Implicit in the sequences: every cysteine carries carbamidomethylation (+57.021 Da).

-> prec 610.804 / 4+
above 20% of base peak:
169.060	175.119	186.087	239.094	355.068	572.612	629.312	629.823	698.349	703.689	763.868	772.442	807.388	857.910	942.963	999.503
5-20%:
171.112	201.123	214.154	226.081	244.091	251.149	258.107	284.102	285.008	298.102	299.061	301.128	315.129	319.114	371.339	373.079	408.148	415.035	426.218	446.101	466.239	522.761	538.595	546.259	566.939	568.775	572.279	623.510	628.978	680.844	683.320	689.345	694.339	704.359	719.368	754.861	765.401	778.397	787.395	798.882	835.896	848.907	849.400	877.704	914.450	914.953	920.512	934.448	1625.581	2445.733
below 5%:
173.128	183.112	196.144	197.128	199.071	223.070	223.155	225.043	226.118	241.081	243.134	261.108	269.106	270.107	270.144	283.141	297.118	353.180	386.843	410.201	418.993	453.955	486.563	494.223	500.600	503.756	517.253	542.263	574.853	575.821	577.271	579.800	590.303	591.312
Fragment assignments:
| m/z | ion |
|---|---|
| 169.060 | b2-NH3 |
| 171.112 | internal LG |
| 175.119 | y1 |
| 186.087 | b2 |
| 226.081 | internal NE-H2O |
| 244.091 | internal NE |
| 258.107 | internal EQ |
| 269.106 | internal MH |
| 297.118 | b3-H2O |
| 298.102 | b3-NH3 |
| 315.129 | b3 |
| 426.218 | y3 |
| 522.761 | y7++ |
| 538.595 | y12+++ |
| 572.279 | y13+++ |
| 628.978 | y15+++ |
| 629.312 | b16+++ |
| 629.823 | y9++ |
| 689.345 | y10-H2O++ |
| 694.339 | y5-NH3 |
| 698.349 | y10++ |
| 754.861 | y11-H2O++ |
| 763.868 | y11++ |
| 798.882 | y12-NH3++ |
| 807.388 | y12++ |
| 848.907 | y13-H2O++ |
| 849.400 | y13-NH3++ |
| 857.910 | y13++ |
| 914.450 | b9 |
| 934.448 | y15-NH3++ |
| 942.963 | y15++ |
| 999.503 | y16++ |
Peptide call: ANEQLGLTSMHTLWFREHNR (confidence 99%)
PTMs: none
Species: Homo sapiens
Measured neutral mass: 2439.187 Da
Stretches of unproven order: A1-N2, G6-L7, T12-L13, W14-R16, H18-N19

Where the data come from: The sample was taken from Homo sapiens. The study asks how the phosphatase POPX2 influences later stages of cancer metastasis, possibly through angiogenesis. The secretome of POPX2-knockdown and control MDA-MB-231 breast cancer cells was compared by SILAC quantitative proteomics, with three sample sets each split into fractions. Experimental condition: strain: MDA-MB-231; material: conditioned medium (secretome); method: SILAC, Q Exactive. Proteins were subjected to digestion with trypsin. Fragmented by HCD.